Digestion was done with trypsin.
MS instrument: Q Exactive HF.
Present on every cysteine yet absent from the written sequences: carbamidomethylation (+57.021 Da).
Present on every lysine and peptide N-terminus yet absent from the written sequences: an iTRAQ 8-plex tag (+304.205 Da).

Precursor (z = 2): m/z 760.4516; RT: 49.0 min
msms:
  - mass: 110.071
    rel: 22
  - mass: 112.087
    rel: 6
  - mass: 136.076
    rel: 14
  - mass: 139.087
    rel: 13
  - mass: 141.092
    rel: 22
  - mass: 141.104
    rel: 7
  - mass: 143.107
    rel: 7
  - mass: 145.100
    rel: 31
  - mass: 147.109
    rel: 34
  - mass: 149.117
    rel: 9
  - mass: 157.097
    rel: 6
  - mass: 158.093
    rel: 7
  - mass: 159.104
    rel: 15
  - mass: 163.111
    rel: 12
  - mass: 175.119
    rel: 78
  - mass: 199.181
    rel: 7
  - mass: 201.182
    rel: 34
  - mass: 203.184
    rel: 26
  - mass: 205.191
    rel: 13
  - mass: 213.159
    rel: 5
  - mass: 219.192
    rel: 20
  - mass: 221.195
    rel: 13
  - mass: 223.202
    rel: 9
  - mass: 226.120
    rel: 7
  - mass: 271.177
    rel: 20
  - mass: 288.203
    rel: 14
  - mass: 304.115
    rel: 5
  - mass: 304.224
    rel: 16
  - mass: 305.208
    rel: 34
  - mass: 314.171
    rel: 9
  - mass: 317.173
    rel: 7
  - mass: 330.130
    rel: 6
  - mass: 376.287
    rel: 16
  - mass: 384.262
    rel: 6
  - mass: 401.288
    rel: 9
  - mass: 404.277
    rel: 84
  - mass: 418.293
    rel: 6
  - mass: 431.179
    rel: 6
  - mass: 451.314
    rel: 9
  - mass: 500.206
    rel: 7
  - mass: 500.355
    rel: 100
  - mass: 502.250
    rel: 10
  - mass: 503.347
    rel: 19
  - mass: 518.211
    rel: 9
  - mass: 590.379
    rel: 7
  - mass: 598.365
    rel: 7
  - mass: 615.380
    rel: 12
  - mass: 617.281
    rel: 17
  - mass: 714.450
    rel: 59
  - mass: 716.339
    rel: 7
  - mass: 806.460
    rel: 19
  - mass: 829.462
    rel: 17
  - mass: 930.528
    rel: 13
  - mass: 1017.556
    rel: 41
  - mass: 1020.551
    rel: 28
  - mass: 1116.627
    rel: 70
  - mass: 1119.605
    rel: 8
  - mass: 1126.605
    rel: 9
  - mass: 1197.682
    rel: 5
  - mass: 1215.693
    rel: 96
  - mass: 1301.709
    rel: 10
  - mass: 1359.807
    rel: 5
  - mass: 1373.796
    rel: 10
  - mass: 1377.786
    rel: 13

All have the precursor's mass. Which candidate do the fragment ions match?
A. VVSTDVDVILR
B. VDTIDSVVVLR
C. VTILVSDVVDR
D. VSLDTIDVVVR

A
The b and y ion matches total 16 for A, 4 for B, 3 for C and 3 for D.

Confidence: 99%
Ions assigned:
imm(R-NH3): 112.09
y1-NH3: 158.09
y1: 175.12
int VI: 213.16
y2-NH3: 271.18
y2: 288.20
int STD: 304.12
int VDV: 314.17
int DVD: 330.13
a1: 376.29
y3-NH3: 384.26
y3: 401.29
b1: 404.28
int TDVD: 431.18
y4: 500.36
b2: 503.35
b3: 590.38
y5-NH3: 598.37
y5: 615.38
y6: 714.45
b5: 806.46
y7: 829.46
y8: 930.53
y9: 1017.56
b7: 1020.55
y10: 1116.63
b8: 1119.61